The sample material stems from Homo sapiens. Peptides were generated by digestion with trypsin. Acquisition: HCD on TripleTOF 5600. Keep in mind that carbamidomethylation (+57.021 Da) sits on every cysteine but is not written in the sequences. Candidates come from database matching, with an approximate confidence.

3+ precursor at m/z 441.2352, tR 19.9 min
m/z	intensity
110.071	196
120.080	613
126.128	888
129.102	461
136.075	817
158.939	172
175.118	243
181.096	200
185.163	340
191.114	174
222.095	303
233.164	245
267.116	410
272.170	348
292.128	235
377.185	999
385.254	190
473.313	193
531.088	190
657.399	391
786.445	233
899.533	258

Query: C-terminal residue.
Arginine [R].

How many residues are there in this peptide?
Length: 11 residues.

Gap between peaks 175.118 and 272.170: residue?
The peaks are 97.052 apart, matching proline (P) with residue mass 97.053.

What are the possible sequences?
MYQLESGKLPR
Certainty: 99%
Competing matches: none in contention

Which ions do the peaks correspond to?
136.075: imm Y | 175.118: y1 | 267.116: a2 | 272.170: y2 | 385.254: y3 | 657.399: y6 | 786.445: y7 | 899.533: y8

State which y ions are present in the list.
y1, y2, y3, y6, y7 and y8.

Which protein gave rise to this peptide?
TBC1 domain family member 7 (TBC1D7, Q9P0N9), residues 111 to 121.